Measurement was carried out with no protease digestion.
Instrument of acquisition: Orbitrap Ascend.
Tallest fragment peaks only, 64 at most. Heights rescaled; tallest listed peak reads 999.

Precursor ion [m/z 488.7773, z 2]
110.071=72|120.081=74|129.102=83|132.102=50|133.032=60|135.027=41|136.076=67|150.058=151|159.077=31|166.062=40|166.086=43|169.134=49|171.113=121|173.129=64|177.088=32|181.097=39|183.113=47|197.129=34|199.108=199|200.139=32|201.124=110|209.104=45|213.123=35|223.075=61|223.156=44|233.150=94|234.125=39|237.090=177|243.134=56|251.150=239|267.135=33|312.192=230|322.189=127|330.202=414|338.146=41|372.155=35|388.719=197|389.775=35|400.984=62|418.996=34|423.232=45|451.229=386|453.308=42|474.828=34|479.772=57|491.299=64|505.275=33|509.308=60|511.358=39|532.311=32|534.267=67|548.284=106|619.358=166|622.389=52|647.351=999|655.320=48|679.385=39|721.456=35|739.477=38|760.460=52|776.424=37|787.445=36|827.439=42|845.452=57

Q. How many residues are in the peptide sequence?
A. The peptide has 9 residues.

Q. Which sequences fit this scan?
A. LHAEPVPTL
ID confidence: high, 99%
Competing matches: n/a

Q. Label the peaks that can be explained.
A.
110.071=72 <imm. H>|120.081=74 <?>|129.102=83 <?>|132.102=50 <y1>|133.032=60 <?>|135.027=41 <?>|136.076=67 <?>|150.058=151 <?>|159.077=31 <?>|166.062=40 <?>|166.086=43 <?>|169.134=49 <int. PV-CO>|171.113=121 <int. PT-CO>|173.129=64 <?>|177.088=32 <?>|181.097=39 <int. PT-H2O>|183.113=47 <?>|197.129=34 <int. PV>|199.108=199 <int. PT>|200.139=32 <?>|201.124=110 <?>|209.104=45 <int. HA>|213.123=35 <?>|223.075=61 <?>|223.156=44 <a2>|233.150=94 <y2>|234.125=39 <?>|237.090=177 <?>|243.134=56 <?>|251.150=239 <b2>|267.135=33 <?>|312.192=230 <y3-H2O>|322.189=127 <b3>|330.202=414 <y3>|338.146=41 <int. HAE>|372.155=35 <?>|388.719=197 <?>|389.775=35 <?>|400.984=62 <?>|418.996=34 <?>|423.232=45 <b8^2+>|451.229=386 <b4>|453.308=42 <?>|474.828=34 <?>|479.772=57 <precursor-H2O^2+>|491.299=64 <?>|505.275=33 <?>|509.308=60 <?>|511.358=39 <?>|532.311=32 <?>|534.267=67 <?>|548.284=106 <b5>|619.358=166 <a6>|622.389=52 <?>|647.351=999 <b6>|655.320=48 <?>|679.385=39 <?>|721.456=35 <?>|739.477=38 <?>|760.460=52 <?>|776.424=37 <?>|787.445=36 <?>|827.439=42 <b8-H2O>|845.452=57 <b8>

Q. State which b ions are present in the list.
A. b2, b3, b4, b5, b6 and b8.

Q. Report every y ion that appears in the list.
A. y1, y2 and y3.